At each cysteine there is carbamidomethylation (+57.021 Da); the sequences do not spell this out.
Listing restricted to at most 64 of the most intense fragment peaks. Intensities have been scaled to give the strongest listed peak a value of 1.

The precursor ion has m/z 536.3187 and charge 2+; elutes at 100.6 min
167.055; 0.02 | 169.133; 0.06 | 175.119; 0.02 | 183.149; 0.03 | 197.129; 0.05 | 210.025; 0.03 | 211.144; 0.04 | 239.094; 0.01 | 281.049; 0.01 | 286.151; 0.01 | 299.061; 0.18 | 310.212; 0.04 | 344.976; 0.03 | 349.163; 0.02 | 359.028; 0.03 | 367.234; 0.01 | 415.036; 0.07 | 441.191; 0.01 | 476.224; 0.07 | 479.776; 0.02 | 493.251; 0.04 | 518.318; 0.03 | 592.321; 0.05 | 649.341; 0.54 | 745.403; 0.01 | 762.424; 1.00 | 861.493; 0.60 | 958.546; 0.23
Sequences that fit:
  LPVLGVW[Trp->Kynurenin]QR	0.90
Formula: C50H82N14O12
Monoisotopic mass: 1070.6237 Da
Precursor error: -0.8 ppm
Explained intensity: 86%
Bond coverage: 7 of 8
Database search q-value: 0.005
Labelled peaks: 762.424 -> y(6); 861.493 -> y(7); 649.341 -> y(5); 958.546 -> y(8); 476.224 -> y(3)-NH3; 169.133 -> int(PV-CO); 197.129 -> int(PV); 592.321 -> y(4); 310.212 -> b(3); 211.144 -> b(2); 493.251 -> y(3); 183.149 -> a(2); 479.776 -> y(8)^2; 175.119 -> y(1); 745.403 -> y(6)-NH3; 367.234 -> int(PVLG); 286.151 -> y(2)-NH3

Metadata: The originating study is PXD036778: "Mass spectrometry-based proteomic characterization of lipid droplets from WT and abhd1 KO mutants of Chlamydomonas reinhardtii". This one is from Chlamydomonas reinhardtii. The sample: material: isolated lipid droplets; treatment: nitrogen starvation; genotype: wild type. Proteins were subjected to digestion with trypsin. Tandem mass spectra were obtained on Q Exactive HF.